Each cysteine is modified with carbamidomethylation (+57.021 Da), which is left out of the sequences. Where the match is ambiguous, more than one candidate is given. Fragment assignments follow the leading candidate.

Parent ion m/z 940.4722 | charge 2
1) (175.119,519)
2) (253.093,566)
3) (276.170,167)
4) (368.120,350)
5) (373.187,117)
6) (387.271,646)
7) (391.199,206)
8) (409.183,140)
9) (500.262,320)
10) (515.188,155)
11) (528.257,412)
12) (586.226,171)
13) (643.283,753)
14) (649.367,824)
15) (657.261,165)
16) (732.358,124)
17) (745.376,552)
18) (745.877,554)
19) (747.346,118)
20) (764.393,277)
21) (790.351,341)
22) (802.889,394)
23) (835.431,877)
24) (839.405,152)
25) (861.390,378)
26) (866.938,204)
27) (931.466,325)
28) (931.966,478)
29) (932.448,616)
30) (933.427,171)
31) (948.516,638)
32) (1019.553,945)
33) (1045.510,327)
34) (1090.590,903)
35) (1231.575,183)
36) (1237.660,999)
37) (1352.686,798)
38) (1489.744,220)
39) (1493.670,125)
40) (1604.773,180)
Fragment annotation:
  175.119 y1 +R
  387.271 y3 +LV
  649.367 y5 +FD
  764.393 y6 +D
  835.431 y7 +A
  948.516 y8 +I
  1019.553 y9 +A
  1090.590 y10 +A
  1237.660 y11 +F
  1352.686 y12 +D
  1489.744 y13 +H
  745.376 y13++
  1604.773 y14 +D
  802.889 y14++
  866.938 y15++ +K
  276.170 b2 +FK
  391.199 b3 +D
  528.257 b4 +H
  643.283 b5 +D
  790.351 b6 +F
  861.390 b7 +A
  1045.510 b9 +AI
  1231.575 b11 +AD
  1493.670 b13 +FD
  747.346 b13++
  373.187 b3-H2O
  500.262 a4
  931.466 prec-H2O++
  931.966 prec-NH3++
  253.093 int(DH)
  368.120 int(DHD)
  515.188 int(DHDF)
  745.877 y13++ iso1
Possible identities:
  FKDHDFAAIADFDLVR - 0.99
Precursor error: +1.8 ppm
Bonds covered: 13 of 15
Species: Photorhabdus laumondii
Residues the ladder does not order: F12-D13, L14-V15

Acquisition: Taxon: Photorhabdus laumondii. Proteolysis was carried out with trypsin. Measurements were performed with Q Exactive as the instrument.